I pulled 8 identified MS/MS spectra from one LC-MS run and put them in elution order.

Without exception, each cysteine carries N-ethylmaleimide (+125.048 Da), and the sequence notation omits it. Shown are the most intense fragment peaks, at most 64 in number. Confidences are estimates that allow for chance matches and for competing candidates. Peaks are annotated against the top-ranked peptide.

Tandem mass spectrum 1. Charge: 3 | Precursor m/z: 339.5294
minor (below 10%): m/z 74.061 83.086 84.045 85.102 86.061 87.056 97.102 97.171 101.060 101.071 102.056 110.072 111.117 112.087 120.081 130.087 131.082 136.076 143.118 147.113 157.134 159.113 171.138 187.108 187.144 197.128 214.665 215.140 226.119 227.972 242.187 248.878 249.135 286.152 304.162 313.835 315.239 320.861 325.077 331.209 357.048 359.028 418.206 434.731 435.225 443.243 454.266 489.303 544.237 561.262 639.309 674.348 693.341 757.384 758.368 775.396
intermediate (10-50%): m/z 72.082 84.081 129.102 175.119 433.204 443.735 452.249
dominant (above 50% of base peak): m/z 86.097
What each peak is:
m/z 175.119: y1
m/z 304.162: y2
m/z 433.204: y3
m/z 561.262: y4
m/z 674.348: y5
m/z 775.396: y6
m/z 452.249: y7^2
m/z 242.187: b2
m/z 286.152: y2-H2O
m/z 544.237: y4-NH3
m/z 757.384: y6-H2O
m/z 758.368: y6-NH3
m/z 443.243: y7-H2O^2
m/z 443.735: y7-NH3^2
m/z 315.239: a3
m/z 187.144: int(TL-CO)
m/z 197.128: int(TL-H2O)
m/z 215.140: int(TL)
m/z 74.061: Imm-T
m/z 84.045: Imm-E-H2O
m/z 84.081: Imm-K-NH3
m/z 86.097: Imm-L/I
m/z 101.071: Imm-Q
m/z 102.056: Imm-E
m/z 112.087: Imm-R-NH3
Assignment: IKTLQEER
Conf.: confident
PTMs: none
Species: Drosophila melanogaster

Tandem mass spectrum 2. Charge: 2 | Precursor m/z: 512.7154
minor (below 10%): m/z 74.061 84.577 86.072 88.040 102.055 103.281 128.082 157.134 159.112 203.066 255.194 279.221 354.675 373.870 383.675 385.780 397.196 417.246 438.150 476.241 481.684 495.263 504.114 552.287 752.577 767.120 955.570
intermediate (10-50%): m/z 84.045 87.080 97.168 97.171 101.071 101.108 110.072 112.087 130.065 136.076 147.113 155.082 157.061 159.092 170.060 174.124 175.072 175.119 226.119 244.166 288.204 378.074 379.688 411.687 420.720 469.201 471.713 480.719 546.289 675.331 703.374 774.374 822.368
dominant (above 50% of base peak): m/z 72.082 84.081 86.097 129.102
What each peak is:
m/z 175.119: y1
m/z 288.204: y2
m/z 417.246: y3
m/z 546.289: y4
m/z 675.331: y5
m/z 822.368: y6
m/z 411.687: y6^2
m/z 469.201: y7^2
m/z 203.066: b2
m/z 379.688: y6-CH4SO^2
m/z 175.072: a2
m/z 480.719: parent-CH4SO^2
m/z 84.045: Imm-E-H2O
m/z 86.097: Imm-L/I
m/z 88.040: Imm-D
m/z 102.055: Imm-E
m/z 112.087: Imm-R-NH3
Assignment: SDM[Oxidation]EEELR
Conf.: confident
PTMs: oxidation on M3
Species: Drosophila melanogaster

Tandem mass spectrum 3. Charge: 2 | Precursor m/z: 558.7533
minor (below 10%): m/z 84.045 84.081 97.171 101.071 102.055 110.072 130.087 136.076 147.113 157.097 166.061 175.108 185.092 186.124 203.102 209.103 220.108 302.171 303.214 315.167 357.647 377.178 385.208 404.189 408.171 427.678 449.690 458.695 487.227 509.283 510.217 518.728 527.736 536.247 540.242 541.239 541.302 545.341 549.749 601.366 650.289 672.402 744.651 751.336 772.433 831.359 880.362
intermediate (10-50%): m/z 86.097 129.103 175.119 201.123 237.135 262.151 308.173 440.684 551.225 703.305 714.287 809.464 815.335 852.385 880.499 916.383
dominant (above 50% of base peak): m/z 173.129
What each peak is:
m/z 175.119: y1
m/z 404.189: y3
m/z 551.225: y4
m/z 714.287: y5
m/z 357.647: y5^2
m/z 815.335: y6
m/z 408.171: y6^2
m/z 916.383: y7
m/z 458.695: y7^2
m/z 201.123: b2
m/z 302.171: b3
m/z 487.227: y4-CH4SO
m/z 650.289: y5-CH4SO
m/z 751.336: y6-CH4SO
m/z 852.385: y7-CH4SO
m/z 449.690: y7-H2O^2
m/z 385.208: b4-H2O
m/z 173.129: a2
m/z 549.749: parent-H2O^2
m/z 175.108: int(TT-CO)
m/z 185.092: int(TT-H2O)
m/z 203.102: int(TT)
m/z 86.097: Imm-L/I
m/z 136.076: Imm-Y
Assignment: SLTTYM[Oxidation]NDR
Conf.: confident
PTMs: oxidation on M6

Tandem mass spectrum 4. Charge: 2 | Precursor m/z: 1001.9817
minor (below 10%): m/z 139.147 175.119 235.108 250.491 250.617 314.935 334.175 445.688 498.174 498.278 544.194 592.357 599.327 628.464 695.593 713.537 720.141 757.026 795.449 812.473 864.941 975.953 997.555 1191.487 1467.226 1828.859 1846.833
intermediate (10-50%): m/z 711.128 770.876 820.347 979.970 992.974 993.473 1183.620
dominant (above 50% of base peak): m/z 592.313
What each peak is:
m/z 175.119: y1
m/z 812.473: y7
m/z 997.555: y9
m/z 1183.620: y11
m/z 592.313: y11^2
m/z 770.876: y16^2
m/z 235.108: b2
m/z 334.175: b3
m/z 820.347: b9
m/z 1191.487: b13
m/z 1828.859: b19
m/z 498.278: y4-NH3
m/z 599.327: y5-NH3
m/z 795.449: y7-NH3
m/z 992.974: parent-H2O^2
m/z 993.473: parent-NH3^2
Assignment: AYVEGGAGDGENAPVTPSRR
Conf.: probable
PTMs: none

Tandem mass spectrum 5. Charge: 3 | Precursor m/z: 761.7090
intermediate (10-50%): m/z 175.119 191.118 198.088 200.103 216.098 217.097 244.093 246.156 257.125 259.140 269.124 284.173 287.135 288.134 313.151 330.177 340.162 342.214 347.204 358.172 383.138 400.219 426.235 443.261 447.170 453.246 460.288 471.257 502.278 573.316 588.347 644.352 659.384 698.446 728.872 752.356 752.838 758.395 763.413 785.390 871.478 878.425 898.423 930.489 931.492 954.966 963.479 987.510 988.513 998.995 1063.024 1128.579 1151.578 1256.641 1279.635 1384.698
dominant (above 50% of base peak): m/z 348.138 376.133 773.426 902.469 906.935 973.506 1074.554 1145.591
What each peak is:
m/z 284.173: y2
m/z 502.278: y4
m/z 573.316: y5
m/z 644.352: y6
m/z 758.395: y7
m/z 871.478: y8
m/z 1128.579: y10
m/z 1256.641: y11
m/z 1384.698: y12
m/z 785.390: y14^2
m/z 878.425: y16^2
m/z 906.935: y17^2
m/z 963.479: y18^2
m/z 998.995: y19^2
m/z 1063.024: y21^2
m/z 216.098: b3
m/z 287.135: b4
m/z 358.172: b5
m/z 471.257: b6
m/z 898.423: y17-NH3^2
m/z 954.966: y18-NH3^2
m/z 198.088: b3-H2O
m/z 269.124: b4-H2O
m/z 340.162: b5-H2O
m/z 453.246: b6-H2O
m/z 259.140: a4
m/z 330.177: a5
m/z 443.261: a6
m/z 200.103: int(GAA)
m/z 244.093: int(GGE)
m/z 257.125: int(NAA)
Assignment: ASGAALGGENAQQEQLNAAFAHK
Conf.: confident
PTMs: none

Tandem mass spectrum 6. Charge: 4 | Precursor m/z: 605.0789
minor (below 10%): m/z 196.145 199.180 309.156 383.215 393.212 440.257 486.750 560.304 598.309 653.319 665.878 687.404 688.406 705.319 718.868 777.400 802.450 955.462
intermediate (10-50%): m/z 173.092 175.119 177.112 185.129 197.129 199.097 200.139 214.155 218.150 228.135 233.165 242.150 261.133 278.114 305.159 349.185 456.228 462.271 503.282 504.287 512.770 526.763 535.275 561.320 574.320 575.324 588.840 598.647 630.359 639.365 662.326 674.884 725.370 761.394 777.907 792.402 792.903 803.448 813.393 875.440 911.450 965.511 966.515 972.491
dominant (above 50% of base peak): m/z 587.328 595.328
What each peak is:
m/z 218.150: y2
m/z 462.271: y4
m/z 761.394: y7
m/z 875.440: y8
m/z 972.491: y9
m/z 486.750: y9^2
m/z 535.275: y10^2
m/z 173.092: b2
m/z 440.257: b9^2
m/z 561.320: b11^2
m/z 639.365: b13^2
m/z 674.884: b14^2
m/z 200.139: y2-H2O
m/z 955.462: y9-NH3
m/z 526.763: y10-NH3^2
m/z 630.359: b13-H2O^2
m/z 665.878: b14-H2O^2
m/z 228.135: int(VGA)
m/z 309.156: int(PPN)
Assignment: TATGGKLHIIEVGAPPNGNQPFAK
Conf.: probable
PTMs: none
Species: Drosophila melanogaster

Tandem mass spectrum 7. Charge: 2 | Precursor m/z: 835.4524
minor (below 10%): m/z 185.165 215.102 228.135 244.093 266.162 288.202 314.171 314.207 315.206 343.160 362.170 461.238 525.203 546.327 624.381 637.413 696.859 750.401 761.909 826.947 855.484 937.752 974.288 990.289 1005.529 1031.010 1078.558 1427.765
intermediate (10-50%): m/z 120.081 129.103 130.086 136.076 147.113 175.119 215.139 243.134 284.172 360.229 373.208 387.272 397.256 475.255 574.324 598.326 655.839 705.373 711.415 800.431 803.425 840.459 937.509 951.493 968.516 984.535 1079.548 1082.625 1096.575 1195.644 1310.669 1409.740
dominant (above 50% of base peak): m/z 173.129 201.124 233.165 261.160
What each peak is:
m/z 147.113: y1
m/z 284.172: y2
m/z 397.256: y3
m/z 624.381: y5
m/z 711.415: y6
m/z 840.459: y7
m/z 968.516: y8
m/z 1096.575: y9
m/z 1195.644: y10
m/z 598.326: y10^2
m/z 1310.669: y11
m/z 655.839: y11^2
m/z 1409.740: y12
m/z 705.373: y12^2
m/z 761.909: y13^2
m/z 261.160: b2
m/z 360.229: b3
m/z 475.255: b4
m/z 574.324: b5
m/z 129.103: y1-H2O
m/z 130.086: y1-NH3
m/z 266.162: y2-H2O
m/z 951.493: y8-NH3
m/z 1078.558: y9-H2O
m/z 1079.548: y9-NH3
m/z 696.859: y12-NH3^2
m/z 233.165: a2
m/z 546.327: a5
m/z 215.102: int(VD)
m/z 228.135: int(VQ)
m/z 314.171: int(VDV)
m/z 343.160: int(DVQ)
m/z 120.081: Imm-F
Assignment: FIVDVQQESNLLHK
Conf.: confident
PTMs: none
Species: Drosophila melanogaster

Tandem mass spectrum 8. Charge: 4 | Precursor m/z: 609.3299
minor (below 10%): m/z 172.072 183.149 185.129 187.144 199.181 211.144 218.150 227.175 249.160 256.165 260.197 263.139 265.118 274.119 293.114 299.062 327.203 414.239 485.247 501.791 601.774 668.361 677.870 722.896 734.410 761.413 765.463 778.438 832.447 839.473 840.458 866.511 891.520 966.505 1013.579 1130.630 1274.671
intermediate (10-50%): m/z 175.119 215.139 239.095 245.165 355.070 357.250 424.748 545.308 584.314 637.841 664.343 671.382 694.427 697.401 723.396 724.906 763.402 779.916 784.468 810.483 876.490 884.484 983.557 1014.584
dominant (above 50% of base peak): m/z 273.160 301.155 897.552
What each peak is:
m/z 218.150: y2
m/z 884.484: y8
m/z 983.557: y9
m/z 1130.630: y10
m/z 1274.671: y12
m/z 637.841: y12^2
m/z 722.896: y14^2
m/z 779.916: y15^2
m/z 763.402: b6
m/z 876.490: b7
m/z 664.343: b18^3
m/z 723.396: y14^2 M+1
Assignment: DKKVEYINGLGSFVDSHTLLAK
Conf.: probable
PTMs: none
Species: Drosophila melanogaster

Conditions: organism=Drosophila melanogaster. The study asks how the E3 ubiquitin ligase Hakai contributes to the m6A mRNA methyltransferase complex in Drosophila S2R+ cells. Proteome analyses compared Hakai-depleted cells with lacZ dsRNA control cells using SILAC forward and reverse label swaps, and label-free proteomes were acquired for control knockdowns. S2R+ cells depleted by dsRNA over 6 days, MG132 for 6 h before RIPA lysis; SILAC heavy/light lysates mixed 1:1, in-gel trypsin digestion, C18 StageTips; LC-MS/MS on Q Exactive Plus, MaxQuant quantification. Sample conditions: strain: S2R+; material: cells; genotype: control knockdown (lacZ dsRNA). The enzyme used for digestion was trypsin. Instrument and fragmentation method: Q Exactive Plus, HCD.